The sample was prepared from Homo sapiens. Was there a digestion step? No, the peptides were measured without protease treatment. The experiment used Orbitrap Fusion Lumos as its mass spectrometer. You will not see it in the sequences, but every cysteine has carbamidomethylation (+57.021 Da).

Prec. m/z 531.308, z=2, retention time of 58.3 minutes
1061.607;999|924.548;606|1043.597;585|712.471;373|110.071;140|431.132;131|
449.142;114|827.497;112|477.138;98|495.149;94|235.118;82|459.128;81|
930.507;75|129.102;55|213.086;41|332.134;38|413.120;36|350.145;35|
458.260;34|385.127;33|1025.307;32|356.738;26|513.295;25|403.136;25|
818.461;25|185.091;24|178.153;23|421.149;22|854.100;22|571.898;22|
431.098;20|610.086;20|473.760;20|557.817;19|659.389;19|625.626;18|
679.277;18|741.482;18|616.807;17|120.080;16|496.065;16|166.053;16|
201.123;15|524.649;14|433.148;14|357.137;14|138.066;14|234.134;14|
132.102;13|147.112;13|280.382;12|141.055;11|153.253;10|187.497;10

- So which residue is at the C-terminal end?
  Residue: leucine or isoleucine (L/I).

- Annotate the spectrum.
  immonium H at 110.071; y1 at 132.102; b2 at 235.118; b3-H2O at 332.134; b3 at 350.145; y6 2+ at 356.738; y6 at 712.471; y7 at 827.497; y8 at 924.548; b8 at 930.507; precursor at 1061.607

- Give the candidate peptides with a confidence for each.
  1. HPDPTRLLL (0.98)

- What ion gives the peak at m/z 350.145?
  The m/z 350.145 peak is b3, meaning the first 3 residues (HPD), charge 1+.

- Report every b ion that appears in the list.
  b2, b3 and b8.

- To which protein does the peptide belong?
  Transducin beta-like protein 3 (TBL3, Q12788), residues 160 to 168.

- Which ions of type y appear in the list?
  y1, y6, y7 and y8.